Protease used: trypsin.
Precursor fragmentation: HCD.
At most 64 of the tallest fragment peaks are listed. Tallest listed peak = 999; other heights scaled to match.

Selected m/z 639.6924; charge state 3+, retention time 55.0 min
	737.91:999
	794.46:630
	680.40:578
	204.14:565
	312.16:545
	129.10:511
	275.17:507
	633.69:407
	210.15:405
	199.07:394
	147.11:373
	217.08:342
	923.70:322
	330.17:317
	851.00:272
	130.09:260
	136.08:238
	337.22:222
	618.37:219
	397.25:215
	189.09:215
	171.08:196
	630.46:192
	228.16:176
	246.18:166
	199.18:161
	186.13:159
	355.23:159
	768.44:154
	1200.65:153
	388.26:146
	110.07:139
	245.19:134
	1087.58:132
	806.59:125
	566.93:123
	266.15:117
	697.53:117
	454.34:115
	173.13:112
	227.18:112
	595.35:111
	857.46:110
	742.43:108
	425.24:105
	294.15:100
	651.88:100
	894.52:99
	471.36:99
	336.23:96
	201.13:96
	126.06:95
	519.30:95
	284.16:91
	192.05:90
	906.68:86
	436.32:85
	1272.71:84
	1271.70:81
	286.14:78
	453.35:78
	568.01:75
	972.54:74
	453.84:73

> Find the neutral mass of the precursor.
1916.055 Da; that is (m/z − 1.00728) times 3.

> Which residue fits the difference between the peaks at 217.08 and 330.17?
Subtraction gives 113.09, which matches the residue mass of leucine or isoleucine (L/I) (113.08).

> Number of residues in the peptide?
It has 18 residues.

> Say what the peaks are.
147.11 is y1 +K, 204.14 is y2 +G, 275.17 is y3 +A, 388.26 is y4 +I, 519.30 is y5 +M, 618.37 is y6 +V, 595.35 is y11++, 680.40 is y13++ +GI, 737.91 is y14++ +D, 794.46 is y15++ +I, 851.00 is y16++ +L, 894.52 is y17++ +S, 217.08 is b2 +ES, 330.17 is b3 +L, 129.10 is y1-H2O, 130.09 is y1-NH3, 186.13 is y2-H2O, 199.07 is b2-H2O, 312.16 is b3-H2O, 425.24 is b4-H2O, 189.09 is a2, 633.69 is precursor-H2O+++, 173.13 is SL-CO internal, 199.18 is LI-CO internal, 201.13 is SL internal, 227.18 is LI internal, 286.14 is IDG internal

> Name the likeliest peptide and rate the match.
ESLIDGIKRATDVMIAGK
Estimated confidence: confident, 99%

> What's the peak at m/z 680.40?
The identity of the m/z 680.40 peak is y13++: the last 13 residues (GIKRATDVMIAGK), charge 2+.

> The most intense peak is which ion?
The peak at m/z 737.91 comes from y14++, that is, the last 14 residues (DGIKRATDVMIAGK), charge 2+.